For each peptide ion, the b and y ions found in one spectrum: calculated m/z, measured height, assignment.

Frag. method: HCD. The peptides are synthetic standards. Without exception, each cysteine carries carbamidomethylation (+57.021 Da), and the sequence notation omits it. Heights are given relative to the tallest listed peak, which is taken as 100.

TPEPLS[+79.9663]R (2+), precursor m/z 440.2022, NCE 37
175.119 23 [y1]; 199.108 100 [b2];
328.150 8 [b3]

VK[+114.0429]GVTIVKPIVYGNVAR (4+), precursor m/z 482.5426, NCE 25
173.116 1 [y3²⁺]; 175.119 7 [y1];
230.137 3 [y4²⁺]; 246.156 33 [y2];
258.648 3 [y5²⁺]; 340.180 23 [y6²⁺];
342.214 7 [b2]; 345.224 20 [y3];
346.222 3 [b9³⁺]; 399.235 4 [b3];
459.267 34 [y4]; 470.303 3 [b8²⁺];
494.782 3 [y9²⁺]; 498.303 11 [b4];
516.289 100 [y5]; 518.829 4 [b9²⁺];
558.830 3 [y10²⁺]; 575.371 80 [b10²⁺];
599.351 16 [b5]; 608.364 7 [y11²⁺];
624.906 90 [b11²⁺]; 664.906 3 [y12²⁺];
679.352 55 [y6]; 706.437 5 [b12²⁺];
712.435 17 [b6]; 715.430 4 [y13²⁺];
734.948 8 [b13²⁺]; 778.421 2 [y7];
791.969 7 [b14²⁺]; 793.475 3 [y15²⁺];
811.504 27 [b7]; 939.599 4 [b8];
988.557 5 [y9]

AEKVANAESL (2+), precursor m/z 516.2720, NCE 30
132.102 35 [y1]; 201.087 18 [b2];
219.134 100 [y2]; 329.182 4 [b3];
342.687 6 [b7²⁺]; 348.177 2 [y3];
407.209 7 [b8²⁺]; 419.214 3 [y4];
428.250 11 [b4]; 450.725 8 [b9²⁺];
499.287 13 [b5]; 613.330 20 [b6];
684.367 17 [b7]; 703.362 3 [y7];
813.410 27 [b8]; 831.457 10 [y8];
900.442 11 [b9]

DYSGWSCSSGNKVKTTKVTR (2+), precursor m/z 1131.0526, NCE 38
175.119 67 [y1]; 276.167 20 [y2];
279.098 39 [b2]; 366.130 30 [b3];
423.151 21 [b4]; 503.330 15 [y4];
604.378 41 [y5]; 703.410 15 [y13²⁺];
705.425 65 [y6]; 783.425 19 [y14²⁺];
826.941 24 [y15²⁺]; 833.520 100 [y7];
932.589 38 [y8]; 948.491 16 [y17²⁺];
1060.684 25 [y9]; 1073.539 16 [y19²⁺];
1231.748 20 [y11]

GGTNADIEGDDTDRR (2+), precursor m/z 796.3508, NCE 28
175.119 20 [y1]; 216.098 4 [b3];
330.141 4 [b4]; 331.220 72 [y2];
401.178 7 [b5]; 417.689 6 [y7²⁺];
482.210 3 [y8²⁺]; 516.205 15 [b6];
538.752 100 [y9²⁺]; 547.295 24 [y4];
596.265 5 [y10²⁺]; 629.289 13 [b7];
631.784 7 [y11²⁺]; 662.322 22 [y5];
688.805 7 [y12²⁺]; 739.329 7 [y13²⁺];
758.332 9 [b8]; 767.840 3 [y14²⁺];
815.353 2 [b9]; 834.370 15 [y7];
930.380 8 [b10]; 963.413 4 [y8];
1045.407 8 [b11]; 1076.497 5 [y9];
1191.524 2 [y10]; 1261.481 13 [b13];
1417.583 4 [b14]

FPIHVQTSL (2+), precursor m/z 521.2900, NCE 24
110.071 1 [immonium H]; 132.102 53 [y1];
219.134 100 [y2]; 245.128 10 [b2];
320.182 38 [y3]; 358.213 3 [b3];
361.703 19 [b6²⁺]; 412.227 40 [b7²⁺];
447.756 29 [y8²⁺]; 448.240 21 [y4];
455.743 60 [b8²⁺]; 495.271 17 [b4];
547.309 6 [y5]; 594.340 29 [b5];
684.367 9 [y6]; 722.398 73 [b6];
797.452 19 [y7]; 823.446 83 [b7];
894.504 27 [y8]; 910.478 65 [b8]

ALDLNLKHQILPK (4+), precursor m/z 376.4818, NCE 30
147.113 14 [y1]; 185.128 16 [b2];
244.166 100 [y2]; 300.155 8 [b3];
357.250 14 [y3]; 368.229 9 [y6²⁺];
401.924 2 [y10³⁺]; 413.239 1 [b4];
432.277 3 [y7²⁺]; 453.264 2 [b8²⁺];
470.334 6 [y4]; 488.819 5 [y8²⁺];
545.840 16 [y9²⁺]; 598.392 8 [y5];
602.382 6 [y10²⁺]; 659.896 7 [y11²⁺];
716.438 1 [y12²⁺]; 735.451 29 [y6];
863.546 2 [y7]; 905.520 3 [b8]

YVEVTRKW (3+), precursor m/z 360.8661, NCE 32
205.097 11 [y1]; 295.674 11 [y4²⁺];
333.192 15 [y2]; 345.208 22 [y5²⁺];
409.730 11 [y6²⁺]; 459.264 7 [y7²⁺];
489.293 11 [y3]; 590.341 96 [y4];
689.409 100 [y5]; 818.452 74 [y6]

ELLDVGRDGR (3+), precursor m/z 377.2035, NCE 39
175.119 11 [y1]; 232.140 68 [y2];
243.134 1 [b2]; 252.138 2 [y4²⁺];
280.649 17 [y5²⁺]; 330.183 100 [y6²⁺];
347.167 12 [y3]; 387.696 28 [y7²⁺];
444.238 12 [y8²⁺]; 560.290 2 [y5]

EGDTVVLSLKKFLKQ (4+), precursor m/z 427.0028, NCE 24
147.076 8 [y1]; 275.171 3 [y2];
302.098 1 [b3]; 331.215 3 [y8³⁺];
368.909 13 [y9³⁺]; 388.255 2 [y3];
396.261 5 [y6²⁺]; 401.932 30 [y10³⁺];
403.146 6 [b4]; 434.955 13 [y11³⁺];
452.803 6 [y7²⁺]; 468.638 7 [y12³⁺];
496.319 61 [y8²⁺]; 502.214 8 [b5];
506.980 4 [y13³⁺]; 520.312 4 [b14³⁺];
525.987 2 [y14³⁺]; 535.324 3 [y4];
552.861 100 [y9²⁺]; 601.283 2 [b6];
602.395 59 [y10²⁺]; 651.929 9 [y11²⁺];
663.419 3 [y5]; 702.453 2 [y12²⁺];
791.514 2 [y6]; 991.630 2 [y8]

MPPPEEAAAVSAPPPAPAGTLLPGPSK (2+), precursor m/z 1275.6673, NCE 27
229.101 3 [b2]; 326.153 4 [b3];
331.198 2 [y3]; 485.272 33 [y5];
598.356 4 [y6]; 681.291 2 [b6];
711.440 1 [y7]; 752.328 5 [b7];
823.365 7 [b8]; 869.509 1 [y9];
894.403 14 [b9]; 993.471 26 [b10];
1037.599 8 [y11]; 1080.503 9 [b11];
1151.540 50 [b12]; 1161.621 18 [y25²⁺];
1205.689 4 [y13]; 1210.147 7 [y26²⁺];
1248.593 4 [b13]; 1302.742 9 [y14];
1399.794 100 [y15]; 1470.832 9 [y16];
1513.736 3 [b16]; 1557.864 17 [y17];
1656.932 6 [y18]; 1727.969 3 [y19];
1799.006 2 [y20]; 1870.043 1 [y21]

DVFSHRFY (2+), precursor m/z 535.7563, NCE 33
182.081 3 [y1]; 215.103 35 [b2];
311.658 22 [y4²⁺]; 329.150 4 [y2];
355.174 30 [y5²⁺]; 362.171 6 [b3];
371.685 5 [b6²⁺]; 428.709 46 [y6²⁺];
445.219 3 [b7²⁺]; 478.243 5 [y7²⁺];
485.251 21 [y3]; 622.310 43 [y4];
709.342 100 [y5]; 742.363 4 [b6];
856.410 100 [y6]

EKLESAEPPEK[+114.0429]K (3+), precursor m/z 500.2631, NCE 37
147.113 10 [y1]; 258.145 9 [b2];
308.177 19 [y4²⁺]; 356.703 71 [y5²⁺];
371.229 13 [b3]; 389.251 39 [y2];
518.293 12 [y3]; 615.346 100 [y4];
658.341 15 [b6]; 712.399 74 [y5];
787.383 7 [b7]

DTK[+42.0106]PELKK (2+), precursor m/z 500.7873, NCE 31
147.113 11 [y1]; 217.082 8 [b2];
275.208 8 [y2]; 387.187 16 [b3];
388.292 11 [y3]; 392.750 21 [y6²⁺];
443.274 11 [y7²⁺]; 517.334 3 [y4];
613.283 1 [b5]; 614.387 100 [y5];
784.493 23 [y6]